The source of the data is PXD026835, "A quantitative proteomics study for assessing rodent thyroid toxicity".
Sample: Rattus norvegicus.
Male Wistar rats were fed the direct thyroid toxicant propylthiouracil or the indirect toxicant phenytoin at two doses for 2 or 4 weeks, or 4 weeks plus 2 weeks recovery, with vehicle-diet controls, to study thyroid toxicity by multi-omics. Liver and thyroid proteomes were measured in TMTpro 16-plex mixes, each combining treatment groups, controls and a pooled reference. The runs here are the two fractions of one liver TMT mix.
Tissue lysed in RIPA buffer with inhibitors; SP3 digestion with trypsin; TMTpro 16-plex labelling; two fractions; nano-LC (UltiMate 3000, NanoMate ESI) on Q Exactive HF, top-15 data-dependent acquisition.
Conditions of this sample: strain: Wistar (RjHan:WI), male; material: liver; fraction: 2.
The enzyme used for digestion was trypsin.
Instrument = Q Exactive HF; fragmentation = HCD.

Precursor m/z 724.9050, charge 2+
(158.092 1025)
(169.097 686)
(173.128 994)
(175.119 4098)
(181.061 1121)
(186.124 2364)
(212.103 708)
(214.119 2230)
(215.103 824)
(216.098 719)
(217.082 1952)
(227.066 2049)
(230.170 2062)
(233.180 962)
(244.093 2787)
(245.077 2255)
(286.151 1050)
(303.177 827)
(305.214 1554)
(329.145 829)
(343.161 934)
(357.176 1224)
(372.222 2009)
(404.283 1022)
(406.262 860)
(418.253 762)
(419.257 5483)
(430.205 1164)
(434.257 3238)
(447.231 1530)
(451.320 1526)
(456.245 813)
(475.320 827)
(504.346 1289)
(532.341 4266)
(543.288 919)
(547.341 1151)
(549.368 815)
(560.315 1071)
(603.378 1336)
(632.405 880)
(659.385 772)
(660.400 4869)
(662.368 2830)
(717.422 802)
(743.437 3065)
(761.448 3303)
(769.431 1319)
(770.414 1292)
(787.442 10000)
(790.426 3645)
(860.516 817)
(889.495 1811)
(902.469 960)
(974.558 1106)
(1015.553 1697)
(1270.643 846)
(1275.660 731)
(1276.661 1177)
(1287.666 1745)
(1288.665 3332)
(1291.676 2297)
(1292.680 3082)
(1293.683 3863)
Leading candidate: [+304.2071]-EIDQVIGSQR
Conf.: confident, 99%
Calculated monoisotopic mass: 1447.7955 Da | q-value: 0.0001 | Observed mass: 1447.795 Da | Stretches of unproven order: G7-S8
Ions assigned: y1 = 175.119; y2 = 303.177; y4 = 447.231; y5 = 560.315; y6 = 659.385; y7 = 787.442; y8 = 902.469; y9 = 1015.553; b1 = 434.257; b2 = 547.341; b3 = 662.368; b4 = 790.426; b5 = 889.495; y1-NH3 = 158.092; y2-NH3 = 286.151; y4-NH3 = 430.205; y5-NH3 = 543.288; y7-H2O = 769.431; y7-NH3 = 770.414; a1 = 406.262; int. DQV = 343.161; int. IDQ = 357.176; int. IDQV = 456.245; whole tag = 305.214